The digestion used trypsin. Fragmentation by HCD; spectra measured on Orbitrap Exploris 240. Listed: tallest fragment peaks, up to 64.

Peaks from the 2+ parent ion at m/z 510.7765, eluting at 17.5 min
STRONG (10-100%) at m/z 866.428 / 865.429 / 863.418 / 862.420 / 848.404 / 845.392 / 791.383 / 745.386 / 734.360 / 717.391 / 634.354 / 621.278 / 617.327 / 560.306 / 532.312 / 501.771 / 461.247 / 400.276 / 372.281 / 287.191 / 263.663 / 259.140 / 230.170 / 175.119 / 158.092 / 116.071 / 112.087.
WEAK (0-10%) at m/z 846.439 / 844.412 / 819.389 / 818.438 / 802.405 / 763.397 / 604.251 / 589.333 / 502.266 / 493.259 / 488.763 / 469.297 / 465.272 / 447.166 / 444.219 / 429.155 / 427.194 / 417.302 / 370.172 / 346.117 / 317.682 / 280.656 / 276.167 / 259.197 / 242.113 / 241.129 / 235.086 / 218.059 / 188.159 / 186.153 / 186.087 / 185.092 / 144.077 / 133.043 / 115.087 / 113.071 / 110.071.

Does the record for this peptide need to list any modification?
Reportable modification: yes; a TMT 6/10/11-plex tag on the N-terminus and carbamidomethylation on C3.

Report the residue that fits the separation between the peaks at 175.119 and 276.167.
The separation is 101.048, consistent with threonine (T) at residue mass 101.048.

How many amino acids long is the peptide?
Peptide length = 7 residues.

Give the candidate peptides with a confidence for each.
[+229.1629]-GIC[+57.0215]GQTR (prob. 0.99)

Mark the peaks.
112.087 is imm(R-NH3), 133.043 is imm(C(cam)), 158.092 is y1-NH3+, 175.119 is y1+, 230.170 is whole tag, 259.140 is y2-NH3+, 259.197 is a1+, 276.167 is y2+, 287.191 is b1+, 346.117 is int. C[+57.0215]GQ, 372.281 is a2+, 400.276 is b2+, 444.219 is y4-NH3+, 447.166 is int. C[+57.0215]GQT, 461.247 is y4+, 501.771 is p-H2O++, 502.266 is p-NH3++, 532.312 is a3+, 560.306 is b3+, 589.333 is a4+, 604.251 is y5-NH3+, 617.327 is b4+, 621.278 is y5+, 717.391 is a5+, 734.360 is y6+, 745.386 is b5+, 818.438 is a6+, 846.439 is b6+

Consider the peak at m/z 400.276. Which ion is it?
m/z 400.276 represents b2+, namely the first 2 residues (GI), charge 1+.

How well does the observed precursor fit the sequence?
From the calculated m/z, 510.7765, an error of -0.1 ppm follows.

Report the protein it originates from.
Ester hydrolase C11orf54 homolog (Q91V76), residues 52 to 58; the same sequence is also encoded elsewhere (other genes: 1).